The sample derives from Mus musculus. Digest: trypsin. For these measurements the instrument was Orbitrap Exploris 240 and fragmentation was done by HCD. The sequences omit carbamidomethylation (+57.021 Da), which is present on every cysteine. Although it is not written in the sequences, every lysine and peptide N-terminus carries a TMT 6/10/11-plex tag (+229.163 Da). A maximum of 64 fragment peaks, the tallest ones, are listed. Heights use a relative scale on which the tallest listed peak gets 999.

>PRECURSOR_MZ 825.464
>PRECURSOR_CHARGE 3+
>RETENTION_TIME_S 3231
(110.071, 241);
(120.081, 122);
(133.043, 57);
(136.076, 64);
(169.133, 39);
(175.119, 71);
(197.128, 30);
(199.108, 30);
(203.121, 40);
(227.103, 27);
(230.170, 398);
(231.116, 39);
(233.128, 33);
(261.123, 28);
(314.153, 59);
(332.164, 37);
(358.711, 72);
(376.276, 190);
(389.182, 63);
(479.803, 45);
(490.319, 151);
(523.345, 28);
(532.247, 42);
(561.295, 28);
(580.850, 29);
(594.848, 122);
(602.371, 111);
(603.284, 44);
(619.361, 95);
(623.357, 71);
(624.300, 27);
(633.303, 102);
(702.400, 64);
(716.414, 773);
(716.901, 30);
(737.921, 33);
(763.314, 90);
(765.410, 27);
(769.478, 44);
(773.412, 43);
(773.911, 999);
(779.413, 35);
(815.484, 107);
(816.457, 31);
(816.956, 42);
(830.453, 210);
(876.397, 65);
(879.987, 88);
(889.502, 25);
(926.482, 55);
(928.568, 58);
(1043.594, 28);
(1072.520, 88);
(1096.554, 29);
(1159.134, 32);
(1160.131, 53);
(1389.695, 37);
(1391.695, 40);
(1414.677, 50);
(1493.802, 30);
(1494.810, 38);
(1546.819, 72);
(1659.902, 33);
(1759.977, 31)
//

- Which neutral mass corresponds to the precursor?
  Computed: 2473.370 Da. Method: (m/z − 1.00728) × 3.

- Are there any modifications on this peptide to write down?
  Negative.

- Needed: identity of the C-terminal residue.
  It is lysine (K).

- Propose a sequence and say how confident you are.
  1) ELKETEGWDIVPENK	confident

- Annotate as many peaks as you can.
  376.276 y1, 490.319 y2, 619.361 y3, 716.414 y4, 358.711 y4++, 815.484 y5, 928.568 y6, 1043.594 y7, 479.803 b4++, 594.848 b6++, 623.357 b7++, 1546.819 b9, 773.911 b9++, 1659.902 b10, 830.453 b10++, 879.987 b11++, 169.133 int. VP-CO, 197.128 int. VP, 199.108 int. PE-CO, 227.103 int. PE, 230.170 whole tag